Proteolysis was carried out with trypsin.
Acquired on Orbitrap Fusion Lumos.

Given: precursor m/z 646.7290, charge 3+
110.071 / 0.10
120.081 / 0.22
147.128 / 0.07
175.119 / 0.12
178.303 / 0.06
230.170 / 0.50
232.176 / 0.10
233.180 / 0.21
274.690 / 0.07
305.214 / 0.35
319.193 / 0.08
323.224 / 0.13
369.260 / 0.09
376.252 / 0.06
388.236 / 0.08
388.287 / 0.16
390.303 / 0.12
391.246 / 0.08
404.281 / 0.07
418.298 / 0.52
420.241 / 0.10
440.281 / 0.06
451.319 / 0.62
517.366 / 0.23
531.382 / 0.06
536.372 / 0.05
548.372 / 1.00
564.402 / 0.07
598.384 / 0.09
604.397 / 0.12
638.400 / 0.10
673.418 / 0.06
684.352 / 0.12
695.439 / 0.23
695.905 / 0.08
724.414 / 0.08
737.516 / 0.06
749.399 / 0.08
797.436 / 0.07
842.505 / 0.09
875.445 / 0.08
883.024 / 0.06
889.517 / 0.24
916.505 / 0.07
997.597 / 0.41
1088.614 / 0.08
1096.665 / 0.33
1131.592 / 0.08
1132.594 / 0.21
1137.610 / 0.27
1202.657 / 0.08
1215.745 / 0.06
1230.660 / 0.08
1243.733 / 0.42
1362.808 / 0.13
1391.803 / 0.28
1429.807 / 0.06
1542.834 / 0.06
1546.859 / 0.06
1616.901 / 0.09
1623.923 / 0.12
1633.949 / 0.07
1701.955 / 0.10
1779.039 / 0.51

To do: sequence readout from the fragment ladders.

With a charge of 3+, the precursor at m/z 646.7290 amounts to 1937.165 Da as a neutral molecule.

y series, read from the C-terminus, beginning at water plus a proton (19.018):
y1 451.319: +432.301 = K(+304.21)
y2 548.372: +97.053 = P
y3 695.439: +147.067 = F
y4 842.505: +147.066 = F
Mass difference, last y ion to MH+: 1095.67 = an unread stretch

In the b series, reading runs from the N-terminus and begins at a proton (1.007):
b1 737.516: +736.509 = K(+304.21) with the terminal +304.21
b3 997.597: +260.081 = a gap, perhaps E + M
b4 1096.665: +99.068 = V
b5 1243.733: +147.068 = F
Final b -> MH+ less water: 676.43 = an unread stretch

What the steps support is (tmtpro)-K(tmtpro)<260.081>VFFPK(tmtpro); they leave the rest open.

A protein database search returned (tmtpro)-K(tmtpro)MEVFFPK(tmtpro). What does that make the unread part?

The gap of 260.081 is ME, calculated 260.083.
Calculated mass 1937.163 Da; observed 1937.165 Da.

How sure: very strong
Identified fragments:
- 451.319: y_1 +K(tmtpro)
- 548.372: y_2 +P
- 274.690: y_2(2+)
- 695.439: y_3 +F
- 842.505: y_4 +F
- 737.516: b_1 +(tmtpro)-K(tmtpro)
- 369.260: b_1(2+)
- 997.597: b_3 +ME
- 1096.665: b_4 +V
- 1243.733: b_5 +F
- 695.905: b_6(2+) +F
- 1215.745: a_5
- 120.081: imm(F)
- 305.214: cleaved tag